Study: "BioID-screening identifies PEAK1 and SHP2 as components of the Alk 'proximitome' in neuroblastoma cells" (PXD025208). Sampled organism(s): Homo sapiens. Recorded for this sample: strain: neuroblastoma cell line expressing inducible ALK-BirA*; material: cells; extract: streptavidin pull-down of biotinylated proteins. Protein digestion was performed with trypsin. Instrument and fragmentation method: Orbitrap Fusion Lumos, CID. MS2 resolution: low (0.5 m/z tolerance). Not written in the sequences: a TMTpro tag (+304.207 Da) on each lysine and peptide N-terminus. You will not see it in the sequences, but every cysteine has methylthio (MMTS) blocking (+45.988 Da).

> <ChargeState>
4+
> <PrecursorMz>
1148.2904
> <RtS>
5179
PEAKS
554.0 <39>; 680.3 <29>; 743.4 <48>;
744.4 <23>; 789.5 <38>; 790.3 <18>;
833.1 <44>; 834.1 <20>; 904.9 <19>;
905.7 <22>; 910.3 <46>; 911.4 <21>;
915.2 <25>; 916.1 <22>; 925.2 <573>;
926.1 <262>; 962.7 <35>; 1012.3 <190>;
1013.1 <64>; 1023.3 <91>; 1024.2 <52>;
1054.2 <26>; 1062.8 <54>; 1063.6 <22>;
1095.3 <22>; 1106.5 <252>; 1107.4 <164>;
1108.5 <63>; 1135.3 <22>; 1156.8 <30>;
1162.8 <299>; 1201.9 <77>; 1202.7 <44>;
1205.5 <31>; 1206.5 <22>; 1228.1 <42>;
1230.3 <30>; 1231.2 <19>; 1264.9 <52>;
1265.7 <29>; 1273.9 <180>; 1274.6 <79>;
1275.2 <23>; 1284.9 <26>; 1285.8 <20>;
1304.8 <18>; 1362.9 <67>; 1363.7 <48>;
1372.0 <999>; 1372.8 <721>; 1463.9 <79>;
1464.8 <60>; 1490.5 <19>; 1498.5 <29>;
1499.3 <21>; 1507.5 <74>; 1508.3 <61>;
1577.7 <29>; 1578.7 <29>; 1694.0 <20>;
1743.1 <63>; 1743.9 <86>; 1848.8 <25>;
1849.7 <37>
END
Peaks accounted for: y6 at 680.3 | y8 at 910.3 | y10 at 1106.5 | y10^2 at 554.0 | y11 at 1205.5 | y14 at 1577.7 | y14^2 at 789.5 | y17^2 at 925.2 | y19^2 at 1023.3 | y21^2 at 1095.3 | y24^2 at 1284.9 | b14^2 at 962.7 | b15^2 at 1012.3 | b19^2 at 1230.3 | b20^2 at 1273.9 | b22^2 at 1372.0 | b24^2 at 1463.9 | b25^2 at 1507.5 | b29^2 at 1743.1 | y8 iso1 at 911.4 | y10 iso1 at 1107.4 | y11 iso1 at 1206.5 | y14 iso1 at 1578.7
Proposed peptide: VEYTPYEEGLHSVDVTYDGSPVPSSPFQVPVTEGCDPSR 0.90
Modified residues: only the fixed ones | Mass error: +2.4 ppm | Share of listed intensity explained: 53% | Cleavages seen: 12 of 38 | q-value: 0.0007 | Organism: Homo sapiens | Observed mass: 4589.132 Da | Order not fixed by the main ion series: V1-D14, T16-D18, P21-V22, P23-S24, P26-Q28, P30-V31, T32-E33, G34-R39